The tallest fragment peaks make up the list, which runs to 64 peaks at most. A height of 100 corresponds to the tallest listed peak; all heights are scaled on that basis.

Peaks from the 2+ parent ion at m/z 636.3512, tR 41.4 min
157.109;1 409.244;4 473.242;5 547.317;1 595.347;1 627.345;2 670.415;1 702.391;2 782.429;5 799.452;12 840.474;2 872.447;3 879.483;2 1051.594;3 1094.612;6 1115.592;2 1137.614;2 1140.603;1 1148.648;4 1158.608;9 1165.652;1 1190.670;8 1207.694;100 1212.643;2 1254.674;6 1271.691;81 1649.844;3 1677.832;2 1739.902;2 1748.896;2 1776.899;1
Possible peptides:
1. RPIRFEPPM[+15.9949]L [high]
Modified residues: oxidation on M9 | Molecular formula: C58H94N16O14S | Calculated monoisotopic mass: 1270.6856 Da | Mass error: +1.8 ppm | Matched intensity: 43% | Bond coverage: 4 of 9 | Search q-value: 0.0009 | Protein match: Transmembrane protein 131 (TMEM131, Q92545) | Observed mass: 1270.688 Da
Explained peaks: [(409.244, "y4-64"), (473.242, "y4"), (627.345, "precursor-18^2"), (670.415, "b5"), (782.429, "b6-17"), (799.452, "b6"), (879.483, "b7-17"), (1051.594, "y9-64"), (1115.592, "y9"), (1140.603, "b9"), (1271.691, "precursor")]

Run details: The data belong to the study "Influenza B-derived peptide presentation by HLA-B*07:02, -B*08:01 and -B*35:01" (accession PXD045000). The sample originates from Homo sapiens. Conditions of this sample: strain: C1R.B*07:02; material: B-lymphoblastoid cells; genotype: transfected with HLA-B*07:02; treatment: uninfected; extract: HLA class I peptides immunopurified with W6/32 antibody; fraction: pool 6. Measurement was carried out with no protease digestion. The mass spectrometer was Q Exactive.